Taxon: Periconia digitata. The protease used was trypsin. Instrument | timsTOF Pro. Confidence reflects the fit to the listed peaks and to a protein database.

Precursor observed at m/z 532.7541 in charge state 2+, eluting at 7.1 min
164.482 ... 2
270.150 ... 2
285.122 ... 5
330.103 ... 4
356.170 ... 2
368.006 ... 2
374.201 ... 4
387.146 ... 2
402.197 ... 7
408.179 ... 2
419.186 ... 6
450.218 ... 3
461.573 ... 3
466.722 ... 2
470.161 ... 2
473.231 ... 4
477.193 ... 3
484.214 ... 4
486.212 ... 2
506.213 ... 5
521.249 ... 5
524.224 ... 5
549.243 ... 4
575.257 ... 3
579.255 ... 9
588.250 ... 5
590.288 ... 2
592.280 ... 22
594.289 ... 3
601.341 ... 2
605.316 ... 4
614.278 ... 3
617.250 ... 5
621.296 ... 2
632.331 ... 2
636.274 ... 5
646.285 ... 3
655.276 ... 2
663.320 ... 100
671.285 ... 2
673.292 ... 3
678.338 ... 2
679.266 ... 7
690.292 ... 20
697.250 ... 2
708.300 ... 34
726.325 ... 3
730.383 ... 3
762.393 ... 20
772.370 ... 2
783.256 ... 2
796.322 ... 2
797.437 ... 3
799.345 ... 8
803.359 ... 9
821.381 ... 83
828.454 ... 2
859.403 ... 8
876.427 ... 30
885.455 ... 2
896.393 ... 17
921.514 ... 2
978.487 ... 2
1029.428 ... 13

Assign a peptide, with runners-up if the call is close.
{"STNVAASQMR": "99%"}

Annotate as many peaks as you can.
285.122 is b3-H2O; 374.201 is a4; 402.197 is b4; 473.231 is b5; 521.249 is y4; 575.257 is y5-NH3; 592.280 is y5; 614.278 is b7-NH3; 646.285 is y6-NH3; 663.320 is y6; 762.393 is y7; 859.403 is y8-NH3; 876.427 is y8

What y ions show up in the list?
y4, y5, y6, y7 and y8.

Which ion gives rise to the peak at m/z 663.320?
m/z 663.320 is assigned as y6, that is, the last 6 residues (AASQMR), charge 1+.

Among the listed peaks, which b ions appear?
b4 and b5.

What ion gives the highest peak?
The ion at m/z 663.320 is y6, corresponding to the last 6 residues (AASQMR), charge 1+.